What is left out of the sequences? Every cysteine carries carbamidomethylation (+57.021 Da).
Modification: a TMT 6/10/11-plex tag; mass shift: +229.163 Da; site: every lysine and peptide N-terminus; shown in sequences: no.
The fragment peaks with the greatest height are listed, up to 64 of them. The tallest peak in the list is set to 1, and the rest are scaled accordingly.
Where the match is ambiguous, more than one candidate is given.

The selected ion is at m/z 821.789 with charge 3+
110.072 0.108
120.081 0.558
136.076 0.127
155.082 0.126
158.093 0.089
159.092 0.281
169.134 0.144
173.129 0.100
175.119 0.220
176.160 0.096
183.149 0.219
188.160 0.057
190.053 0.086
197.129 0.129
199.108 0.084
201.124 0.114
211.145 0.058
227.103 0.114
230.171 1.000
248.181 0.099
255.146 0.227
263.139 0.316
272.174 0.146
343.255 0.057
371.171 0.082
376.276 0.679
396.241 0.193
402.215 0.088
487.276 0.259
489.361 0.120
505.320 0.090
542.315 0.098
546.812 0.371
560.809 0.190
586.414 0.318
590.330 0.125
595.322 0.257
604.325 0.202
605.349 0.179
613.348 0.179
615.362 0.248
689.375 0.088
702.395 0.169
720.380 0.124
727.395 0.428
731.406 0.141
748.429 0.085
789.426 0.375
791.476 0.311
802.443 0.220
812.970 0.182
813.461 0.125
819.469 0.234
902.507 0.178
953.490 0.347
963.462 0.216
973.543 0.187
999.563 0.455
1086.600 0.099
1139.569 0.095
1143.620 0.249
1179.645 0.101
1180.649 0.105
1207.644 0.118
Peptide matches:
1. RTFGGAPGFSLGSPLSSPVFPR	firm
Modifications: only the fixed ones | Molecular formula: C111[13C]4H176N29[15N]O30 | Matched intensity: 51% | Species: Mus musculus | Neutral mass: 2462.345 Da | Order taken from the database: R1-G5, P7-G8, P18-F20
Labelled peaks:
120.081  imm(F)
158.093  y1-NH3
175.119  y1
230.171  cleaved tag
255.146  y2-NH3
272.174  y2
402.215  y3-NH3
487.276  b8++
560.809  b9++
595.322  b10-H2O++
604.325  b10++
615.362  y5
689.375  b12++
702.395  y6
731.406  b5-NH3
748.429  b5
789.426  y7
791.476  a6
802.443  b6-NH3
819.469  b6
902.507  y8
973.543  b8
999.563  y9
1086.600  y10
1143.620  y11
1179.645  a10
1180.649  a10 isotope
1207.644  b10

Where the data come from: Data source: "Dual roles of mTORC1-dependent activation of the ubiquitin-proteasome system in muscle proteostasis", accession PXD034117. The sample originates from Mus musculus. Conditions of this sample: material: skeletal muscle. The digesting enzyme was trypsin. Note that the instrument was Q Exactive HF.